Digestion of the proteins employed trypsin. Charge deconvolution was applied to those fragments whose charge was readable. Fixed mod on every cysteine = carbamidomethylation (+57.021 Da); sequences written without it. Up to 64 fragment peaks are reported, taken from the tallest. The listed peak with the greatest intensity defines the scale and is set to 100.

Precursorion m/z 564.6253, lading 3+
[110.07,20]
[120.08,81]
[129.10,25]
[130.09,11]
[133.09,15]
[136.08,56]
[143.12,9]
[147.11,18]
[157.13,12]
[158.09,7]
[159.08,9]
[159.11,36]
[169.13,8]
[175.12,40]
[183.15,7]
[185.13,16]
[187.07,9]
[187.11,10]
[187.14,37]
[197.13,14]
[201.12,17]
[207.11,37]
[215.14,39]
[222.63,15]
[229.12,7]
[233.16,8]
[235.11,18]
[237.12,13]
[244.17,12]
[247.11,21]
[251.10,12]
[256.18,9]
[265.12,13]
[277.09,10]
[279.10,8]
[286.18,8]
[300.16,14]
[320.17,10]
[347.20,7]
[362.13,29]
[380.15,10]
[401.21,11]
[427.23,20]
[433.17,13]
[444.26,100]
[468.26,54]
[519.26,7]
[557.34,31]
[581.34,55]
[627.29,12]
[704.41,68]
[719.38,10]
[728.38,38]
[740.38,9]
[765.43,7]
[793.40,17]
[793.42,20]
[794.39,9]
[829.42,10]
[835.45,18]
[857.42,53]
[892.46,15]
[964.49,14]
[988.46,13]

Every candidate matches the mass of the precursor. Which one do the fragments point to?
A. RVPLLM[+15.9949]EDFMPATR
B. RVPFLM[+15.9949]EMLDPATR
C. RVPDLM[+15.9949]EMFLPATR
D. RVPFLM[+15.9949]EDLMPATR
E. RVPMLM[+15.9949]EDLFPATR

The answer is RVPDLM[+15.9949]EMFLPATR, option C. Matched b and y ions per candidate: 5 for A, 5 for B, 14 for C, 5 for D and 7 for E.

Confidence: 99%
Fragment annotation: {"175.12": "y1", "347.20": "y3", "444.26": "y4", "222.63": "y4 2+", "557.34": "y5", "704.41": "y6", "835.45": "y7", "964.49": "y8", "256.18": "b2", "468.26": "b4", "581.34": "b5", "728.38": "b6", "857.42": "b7", "988.46": "b8", "158.09": "y1-NH3", "427.23": "y4-NH3", "120.08": "b2-NH3 2+", "793.42": "b7-CH4SO", "829.42": "a7", "169.13": "VP-CO internal", "197.13": "VP internal", "201.12": "DL-CO internal", "229.12": "DL internal", "277.09": "M[+15.9949]E internal"}